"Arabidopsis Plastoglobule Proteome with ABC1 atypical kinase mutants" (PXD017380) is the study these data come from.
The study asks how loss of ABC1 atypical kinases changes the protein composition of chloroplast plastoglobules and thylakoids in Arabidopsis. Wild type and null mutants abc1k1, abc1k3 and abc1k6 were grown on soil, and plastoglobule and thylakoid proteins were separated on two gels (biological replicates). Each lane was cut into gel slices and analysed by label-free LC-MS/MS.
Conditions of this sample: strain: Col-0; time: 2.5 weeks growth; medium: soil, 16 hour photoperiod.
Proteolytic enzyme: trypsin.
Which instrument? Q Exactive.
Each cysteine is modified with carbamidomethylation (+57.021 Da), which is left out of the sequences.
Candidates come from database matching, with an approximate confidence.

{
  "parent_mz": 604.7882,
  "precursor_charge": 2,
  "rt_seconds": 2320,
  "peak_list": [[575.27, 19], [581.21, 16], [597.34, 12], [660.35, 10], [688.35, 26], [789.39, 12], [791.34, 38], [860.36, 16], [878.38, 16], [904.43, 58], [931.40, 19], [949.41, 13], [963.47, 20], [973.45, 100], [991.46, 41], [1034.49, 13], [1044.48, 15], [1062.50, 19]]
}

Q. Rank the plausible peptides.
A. LPLFGCTDSAQ
Conf.: 95%

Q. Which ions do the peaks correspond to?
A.
m/z 688.35: b6
m/z 789.39: b7
m/z 904.43: b8
m/z 991.46: b9
m/z 1062.50: b10
m/z 973.45: b9-H2O
m/z 1044.48: b10-H2O
m/z 660.35: a6
m/z 963.47: a9
m/z 575.27: int PLFGC

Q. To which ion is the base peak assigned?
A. The peak at m/z 973.45 belongs to b9-H2O, i.e. the first 9 residues (LPLFGCTDS), charge 1+ after loss of water.